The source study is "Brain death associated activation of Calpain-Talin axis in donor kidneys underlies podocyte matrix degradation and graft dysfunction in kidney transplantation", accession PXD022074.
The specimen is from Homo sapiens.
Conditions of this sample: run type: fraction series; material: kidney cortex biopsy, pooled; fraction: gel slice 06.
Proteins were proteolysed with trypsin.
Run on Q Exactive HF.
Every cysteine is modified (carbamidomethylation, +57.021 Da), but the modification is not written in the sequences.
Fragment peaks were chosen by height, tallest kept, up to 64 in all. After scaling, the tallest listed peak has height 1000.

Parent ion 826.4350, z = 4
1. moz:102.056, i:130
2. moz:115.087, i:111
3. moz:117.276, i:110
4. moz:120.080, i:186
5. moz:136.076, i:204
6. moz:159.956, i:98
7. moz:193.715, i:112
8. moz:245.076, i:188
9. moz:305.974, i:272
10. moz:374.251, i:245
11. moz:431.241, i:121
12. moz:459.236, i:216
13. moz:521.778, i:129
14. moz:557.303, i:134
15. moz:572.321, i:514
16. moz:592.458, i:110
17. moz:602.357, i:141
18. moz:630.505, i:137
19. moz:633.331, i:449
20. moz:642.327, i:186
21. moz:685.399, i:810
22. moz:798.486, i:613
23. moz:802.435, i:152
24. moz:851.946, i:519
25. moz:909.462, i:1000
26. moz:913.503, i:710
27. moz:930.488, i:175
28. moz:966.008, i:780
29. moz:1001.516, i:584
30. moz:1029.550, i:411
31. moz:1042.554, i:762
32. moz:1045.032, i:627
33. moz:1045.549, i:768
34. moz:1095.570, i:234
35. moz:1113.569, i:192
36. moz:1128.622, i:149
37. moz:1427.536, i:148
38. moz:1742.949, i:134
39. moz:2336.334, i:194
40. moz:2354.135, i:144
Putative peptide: [Gln->pyro-Glu]-QPHILLLDEATSALDTESEKVVQEALDKAR (prob. 0.99)
Chemical formula: C143H236N38O51
Error: +2.0 ppm
Species: Homo sapiens
Neutral mass: 3301.711 Da
Order not fixed by the main ion series: Q1-I4, T16-K20, E24-A25, L26-D27, K28-R30
Peak annotations:
1. moz:102.056, i:130, id:imm(E)
2. moz:115.087, i:111, id:?
3. moz:117.276, i:110, id:?
4. moz:120.080, i:186, id:?
5. moz:136.076, i:204, id:?
6. moz:159.956, i:98, id:?
7. moz:193.715, i:112, id:?
8. moz:245.076, i:188, id:internal DE
9. moz:305.974, i:272, id:?
10. moz:374.251, i:245, id:y3
11. moz:431.241, i:121, id:?
12. moz:459.236, i:216, id:b4
13. moz:521.778, i:129, id:b9^2+
14. moz:557.303, i:134, id:b10^2+
15. moz:572.321, i:514, id:b5
16. moz:592.458, i:110, id:?
17. moz:602.357, i:141, id:y5
18. moz:630.505, i:137, id:?
19. moz:633.331, i:449, id:?
20. moz:642.327, i:186, id:b12-H2O^2+
21. moz:685.399, i:810, id:b6
22. moz:798.486, i:613, id:b7
23. moz:802.435, i:152, id:y7
24. moz:851.946, i:519, id:y15^2+
25. moz:909.462, i:1000, id:y16^2+
26. moz:913.503, i:710, id:b8
27. moz:930.488, i:175, id:y8
28. moz:966.008, i:780, id:y17^2+
29. moz:1001.516, i:584, id:y18^2+
30. moz:1029.550, i:411, id:y9
31. moz:1042.554, i:762, id:b9
32. moz:1045.032, i:627, id:y19^2+
33. moz:1045.549, i:768, id:?
34. moz:1095.570, i:234, id:y20^2+
35. moz:1113.569, i:192, id:b10
36. moz:1128.622, i:149, id:y10
37. moz:1427.536, i:148, id:?
38. moz:1742.949, i:134, id:?
39. moz:2336.334, i:194, id:?
40. moz:2354.135, i:144, id:?